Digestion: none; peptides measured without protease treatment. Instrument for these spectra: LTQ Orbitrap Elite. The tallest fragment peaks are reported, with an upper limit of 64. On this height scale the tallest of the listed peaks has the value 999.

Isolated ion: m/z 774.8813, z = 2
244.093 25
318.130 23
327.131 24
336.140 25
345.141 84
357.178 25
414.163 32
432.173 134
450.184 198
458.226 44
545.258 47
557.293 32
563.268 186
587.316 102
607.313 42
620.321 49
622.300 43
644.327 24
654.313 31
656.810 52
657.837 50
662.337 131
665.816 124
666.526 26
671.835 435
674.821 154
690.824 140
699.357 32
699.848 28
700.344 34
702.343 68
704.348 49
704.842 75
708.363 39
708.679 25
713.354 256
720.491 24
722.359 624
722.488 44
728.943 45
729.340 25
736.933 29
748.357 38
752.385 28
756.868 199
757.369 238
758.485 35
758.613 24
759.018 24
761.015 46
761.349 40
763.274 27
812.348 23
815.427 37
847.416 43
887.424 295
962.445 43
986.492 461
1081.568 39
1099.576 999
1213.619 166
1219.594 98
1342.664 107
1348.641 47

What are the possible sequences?
TVETRDGQVINETS (99%)

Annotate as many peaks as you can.
- 244.093: internal NE
- 318.130: y(3)-H2O
- 327.131: internal NET-H2O
- 336.140: y(3)
- 345.141: internal NET
- 357.178: internal INE
- 432.173: y(4)-H2O
- 450.184: y(4)
- 458.226: internal INET
- 545.258: y(5)-H2O
- 563.268: y(5)
- 587.316: b(5)
- 607.313: b(11)^2
- 644.327: y(6)-H2O
- 662.337: y(6)
- 665.816: y(12)-H2O^2
- 671.835: b(12)^2
- 674.821: y(12)^2
- 702.343: b(6)
- 713.354: b(13)-H2O^2
- 722.359: b(13)^2
- 847.416: y(8)
- 887.424: b(8)
- 962.445: y(9)
- 986.492: b(9)
- 1081.568: b(10)-H2O
- 1099.576: b(10)
- 1213.619: b(11)
- 1219.594: y(11)
- 1342.664: b(12)
- 1348.641: y(12)

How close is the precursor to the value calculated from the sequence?
The computed m/z is 774.8786; the error is therefore +3.4 ppm.